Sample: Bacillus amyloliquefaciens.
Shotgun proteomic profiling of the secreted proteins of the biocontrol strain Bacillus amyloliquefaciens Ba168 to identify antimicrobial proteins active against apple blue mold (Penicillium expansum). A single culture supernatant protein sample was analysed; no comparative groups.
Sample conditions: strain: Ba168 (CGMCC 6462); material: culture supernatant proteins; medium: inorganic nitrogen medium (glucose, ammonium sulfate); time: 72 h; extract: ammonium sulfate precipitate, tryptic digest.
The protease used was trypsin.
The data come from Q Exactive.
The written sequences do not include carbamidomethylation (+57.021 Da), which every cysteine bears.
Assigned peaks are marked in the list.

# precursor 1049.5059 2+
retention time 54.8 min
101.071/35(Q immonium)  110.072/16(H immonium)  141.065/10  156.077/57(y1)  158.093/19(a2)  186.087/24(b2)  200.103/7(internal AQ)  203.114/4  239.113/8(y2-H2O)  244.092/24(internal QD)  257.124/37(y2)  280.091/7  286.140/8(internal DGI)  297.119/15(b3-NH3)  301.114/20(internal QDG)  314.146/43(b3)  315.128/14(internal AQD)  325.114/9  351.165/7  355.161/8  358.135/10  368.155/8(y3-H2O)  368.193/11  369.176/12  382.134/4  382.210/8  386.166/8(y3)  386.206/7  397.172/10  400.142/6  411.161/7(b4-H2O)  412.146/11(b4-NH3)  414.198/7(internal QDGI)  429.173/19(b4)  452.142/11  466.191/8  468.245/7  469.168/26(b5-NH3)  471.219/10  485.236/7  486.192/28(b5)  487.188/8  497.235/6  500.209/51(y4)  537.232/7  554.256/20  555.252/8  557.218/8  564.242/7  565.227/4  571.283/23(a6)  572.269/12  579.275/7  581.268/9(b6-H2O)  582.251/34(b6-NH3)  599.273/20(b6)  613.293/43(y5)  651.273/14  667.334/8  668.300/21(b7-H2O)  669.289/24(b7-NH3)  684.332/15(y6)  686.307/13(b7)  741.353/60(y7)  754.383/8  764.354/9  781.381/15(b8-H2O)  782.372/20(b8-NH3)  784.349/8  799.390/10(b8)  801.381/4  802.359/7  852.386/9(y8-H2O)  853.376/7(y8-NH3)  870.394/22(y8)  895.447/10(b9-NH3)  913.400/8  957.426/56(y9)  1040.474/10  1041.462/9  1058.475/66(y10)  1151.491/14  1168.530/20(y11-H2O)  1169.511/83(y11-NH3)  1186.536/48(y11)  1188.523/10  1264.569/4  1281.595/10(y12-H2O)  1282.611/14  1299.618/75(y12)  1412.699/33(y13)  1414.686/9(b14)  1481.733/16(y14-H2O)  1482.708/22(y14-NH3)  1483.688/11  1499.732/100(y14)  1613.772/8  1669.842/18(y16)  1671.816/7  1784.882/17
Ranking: {"NAQDGISLIQTSEGALNETH": "almost certain"}
Chemical formula: C86H140N26O35
Precursor mass error: -0.1 ppm
Matched intensity: 77%
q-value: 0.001
Precursor neutral mass: 2096.997 Da
Peptide ends: one end was not made by the enzyme